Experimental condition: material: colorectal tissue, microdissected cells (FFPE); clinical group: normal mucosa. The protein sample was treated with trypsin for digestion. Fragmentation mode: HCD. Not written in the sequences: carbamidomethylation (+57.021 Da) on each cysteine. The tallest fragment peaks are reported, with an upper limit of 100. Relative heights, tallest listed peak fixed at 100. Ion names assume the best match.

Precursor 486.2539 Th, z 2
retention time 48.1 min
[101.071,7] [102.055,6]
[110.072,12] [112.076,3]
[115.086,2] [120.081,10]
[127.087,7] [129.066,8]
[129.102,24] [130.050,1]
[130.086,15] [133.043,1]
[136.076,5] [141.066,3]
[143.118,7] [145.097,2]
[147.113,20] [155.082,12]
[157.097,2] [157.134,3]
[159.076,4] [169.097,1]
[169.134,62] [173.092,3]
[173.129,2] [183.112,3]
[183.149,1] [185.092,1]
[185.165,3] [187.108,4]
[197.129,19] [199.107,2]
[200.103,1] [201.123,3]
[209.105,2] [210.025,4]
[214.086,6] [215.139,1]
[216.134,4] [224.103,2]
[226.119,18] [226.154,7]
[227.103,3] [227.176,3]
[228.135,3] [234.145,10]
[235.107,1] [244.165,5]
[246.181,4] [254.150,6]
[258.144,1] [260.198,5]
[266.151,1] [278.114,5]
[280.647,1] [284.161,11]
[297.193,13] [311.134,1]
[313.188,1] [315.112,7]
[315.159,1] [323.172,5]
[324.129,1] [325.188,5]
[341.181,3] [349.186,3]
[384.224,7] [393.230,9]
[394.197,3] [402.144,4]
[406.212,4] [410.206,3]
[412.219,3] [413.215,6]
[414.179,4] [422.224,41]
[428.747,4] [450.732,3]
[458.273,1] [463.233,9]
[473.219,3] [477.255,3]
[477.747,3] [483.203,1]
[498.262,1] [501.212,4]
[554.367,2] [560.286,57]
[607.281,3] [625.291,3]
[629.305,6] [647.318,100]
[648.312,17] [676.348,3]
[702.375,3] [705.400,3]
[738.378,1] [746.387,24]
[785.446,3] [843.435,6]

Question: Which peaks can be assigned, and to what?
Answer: 101.071 -> a2; 127.087 -> int. GP-CO; 129.066 -> b2; 129.102 -> y1-H2O; 130.086 -> y1-NH3; 133.043 -> imm(C(cam)); 147.113 -> y1; 155.082 -> int. GP; 157.097 -> int. SP-CO; 169.097 -> int. VS-H2O; 169.134 -> int. PV-CO; 185.092 -> int. SP; 187.108 -> int. VS; 197.129 -> int. PV; 226.119 -> b3; 246.181 -> y2; 254.150 -> int. GPV; 266.151 -> int. PVS-H2O; 280.647 -> y5++; 284.161 -> int. PVS; 297.193 -> a4; 315.112 -> int. PGC; 315.159 -> y6-H2O++; 325.188 -> b4; 341.181 -> int. GPVS; 384.224 -> a5; 402.144 -> int. SPGC; 406.212 -> y3; 412.219 -> b5; 413.215 -> y8-H2O++; 414.179 -> int. PGCV; 422.224 -> y8++; 450.732 -> y9++; 463.233 -> y4; 560.286 -> y5; 629.305 -> y6-H2O; 647.318 -> y6; 746.387 -> y7; 843.435 -> y8

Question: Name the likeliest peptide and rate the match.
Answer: AGPVSPGCVK
Confidence in the match: 99%